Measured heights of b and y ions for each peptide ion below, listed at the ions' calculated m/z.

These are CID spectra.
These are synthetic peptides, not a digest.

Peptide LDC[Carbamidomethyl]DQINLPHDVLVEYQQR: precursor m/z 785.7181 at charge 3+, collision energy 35
229.118 2.0 "b2"
297.653 2.0 "y4^2"
303.178 4.0 "y2"
362.175 2.0 "y5^2"
389.149 8.0 "b3"
411.709 3.0 "y6^2"
431.236 9.0 "y3"
468.251 3.0 "y7^2"
504.176 11.0 "b4"
575.299 2.0 "y9^2"
594.299 37.0 "y4"
603.782 4.0 "b10^2"
632.234 18.0 "b5"
643.828 15.0 "y10^2"
661.296 11.0 "b11^2"
692.354 100.0 "y11^2"
710.830 34.0 "b12^2"
723.342 52.0 "y5"
745.319 29.0 "b6"
748.896 47.0 "y12^2"
767.372 70.0 "b13^2"
805.918 57.0 "y13^2"
816.906 14.0 "b14^2"
822.410 45.0 "y6"
859.361 17.0 "b7"
862.460 75.0 "y14^2"
881.427 16.0 "b15^2"
926.489 23.0 "y15^2"
935.495 34.0 "y7"
962.959 5.0 "b16^2"
972.445 25.0 "b8"
984.003 60.0 "y16^2"
1026.988 5.0 "b17^2"
1034.563 6.0 "y8"
1064.018 69.0 "y17^2"
1069.498 2.0 "b9"
1091.018 3.0 "b18^2"
1121.531 31.0 "y18^2"
1149.590 6.0 "y9"
1383.702 6.0 "y11"
1420.653 2.0 "b12"
1533.737 1.0 "b13"

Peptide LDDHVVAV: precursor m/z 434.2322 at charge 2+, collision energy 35
189.123 40.0 "y2"
229.118 4.0 "b2"
288.192 3.0 "y3"
340.174 2.0 "b6^2"
375.693 28.0 "b7^2"
481.204 2.0 "b4"
524.319 1.0 "y5"
580.273 9.0 "b5"
639.346 4.0 "y6"
679.341 86.0 "b6"
750.378 100.0 "b7"
754.373 3.0 "y7"

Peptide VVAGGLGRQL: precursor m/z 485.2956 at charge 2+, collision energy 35
199.144 35.0 "b2"
260.160 4.0 "y2"
270.181 9.0 "b3"
327.203 7.0 "b4"
350.709 1.0 "y7^2"
355.719 7.0 "b8^2"
384.224 6.0 "b5"
386.227 32.0 "y8^2"
416.262 6.0 "y3"
419.748 60.0 "b9^2"
435.761 7.0 "y9^2"
473.283 51.0 "y4"
497.308 21.0 "b6"
554.330 3.0 "b7"
586.367 7.0 "y5"
643.389 12.0 "y6"
700.410 30.0 "y7"
710.431 10.0 "b8"
771.447 100.0 "y8"
838.489 6.0 "b9"

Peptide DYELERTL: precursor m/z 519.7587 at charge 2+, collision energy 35
233.150 24.0 "y2"
259.650 3.0 "y4^2"
279.098 64.0 "b2"
316.192 1.0 "y5^2"
380.714 6.0 "y6^2"
389.251 62.0 "y3"
403.688 4.0 "b6^2"
408.140 82.0 "b3"
454.211 61.0 "b7^2"
462.245 21.0 "y7^2"
631.377 99.0 "y5"
650.267 22.0 "b5"
760.420 100.0 "y6"
806.368 30.0 "b6"
907.416 26.0 "b7"

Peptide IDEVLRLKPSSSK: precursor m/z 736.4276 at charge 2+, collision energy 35
229.118 2.0 "b2"
234.145 2.0 "y2"
321.177 4.0 "y3"
358.161 3.0 "b3"
408.209 3.0 "y4"
451.775 1.0 "y8^2"
457.229 3.0 "b4"
505.262 50.0 "y5"
532.827 2.0 "b9^2"
557.851 5.0 "y10^2"
570.313 1.0 "b5"
576.343 1.0 "b10^2"
619.859 2.0 "b11^2"
622.372 85.0 "y11^2"
633.357 5.0 "y6"
663.375 6.0 "b12^2"
679.886 7.0 "y12^2"
726.414 7.0 "b6"
746.441 3.0 "y7"
839.499 9.0 "b7"
902.542 5.0 "y8"
967.594 100.0 "b8"
1015.626 5.0 "y9"
1064.646 1.0 "b9"
1114.694 2.0 "y10"
1151.678 2.0 "b10"
1238.710 3.0 "b11"
1325.742 2.0 "b12"

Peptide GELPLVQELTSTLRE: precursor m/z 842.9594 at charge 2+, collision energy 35
300.155 2.0 "b3"
304.162 5.0 "y2"
397.208 22.0 "b4"
417.246 6.0 "y3"
510.292 32.0 "b5"
518.293 18.0 "y4"
588.317 1.0 "y10^2"
605.325 48.0 "y5"
609.361 32.0 "b6"
693.385 3.0 "y12^2"
706.373 50.0 "y6"
737.419 16.0 "b7"
749.927 3.0 "y13^2"
769.433 85.0 "b14^2"
814.449 3.0 "y14^2"
819.457 32.0 "y7"
866.462 17.0 "b8"
948.500 40.0 "y8"
979.546 24.0 "b9"
1076.558 100.0 "y9"
1080.594 22.0 "b10"
1167.626 5.0 "b11"
1175.627 78.0 "y10"
1268.673 2.0 "b12"
1288.711 27.0 "y11"
1381.757 1.0 "b13"

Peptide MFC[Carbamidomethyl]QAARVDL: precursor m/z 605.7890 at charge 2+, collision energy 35
247.129 10.0 "y2"
279.116 6.0 "b2"
346.197 5.0 "y3"
433.194 22.0 "b7^2"
439.147 10.0 "b3"
466.735 23.0 "y8^2"
482.728 10.0 "b8^2"
502.298 19.0 "y4"
540.242 100.0 "b9^2"
567.205 5.0 "b4"
573.336 18.0 "y5"
638.242 7.0 "b5"
644.373 12.0 "y6"
709.280 11.0 "b6"
772.431 13.0 "y7"
865.381 18.0 "b7"
932.462 17.0 "y8"
964.449 21.0 "b8"
1079.476 4.0 "b9"

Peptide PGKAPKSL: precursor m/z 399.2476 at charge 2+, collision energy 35
132.102 9.0 "y1"
155.081 9.0 "b2"
219.134 35.0 "y2"
226.137 16.0 "b5^2"
283.176 24.0 "b3"
290.184 100.0 "b6^2"
322.211 69.0 "y6^2"
333.700 67.0 "b7^2"
347.229 8.0 "y3"
350.721 16.0 "y7^2"
354.214 39.0 "b4"
444.282 36.0 "y4"
451.266 3.0 "b5"
515.319 34.0 "y5"
579.361 45.0 "b6"
643.414 17.0 "y6"
666.393 2.0 "b7"
700.435 28.0 "y7"

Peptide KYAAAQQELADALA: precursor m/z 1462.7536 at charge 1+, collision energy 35
633.336 3.3 "b6"
761.394 3.3 "b7"
890.437 5.4 "b8"
1003.521 13.0 "b9"
1074.558 2.2 "b10"
1100.558 4.3 "y11"
1171.595 4.3 "y12"
1189.585 33.7 "b11"
1260.622 3.3 "b12"
1373.706 100.0 "b13"

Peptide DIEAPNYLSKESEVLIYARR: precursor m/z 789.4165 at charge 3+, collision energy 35
358.161 4.0 "b3"
429.198 2.0 "b4"
553.819 1.0 "y9^2"
618.341 1.0 "y10^2"
682.388 1.0 "y11^2"
725.904 7.0 "y12^2"
782.446 2.0 "y13^2"
863.978 6.0 "y14^2"
920.999 5.0 "y15^2"
969.526 100.0 "y16^2"
1005.044 28.0 "y17^2"
1069.566 34.0 "y18^2"
1096.565 2.0 "b19^2"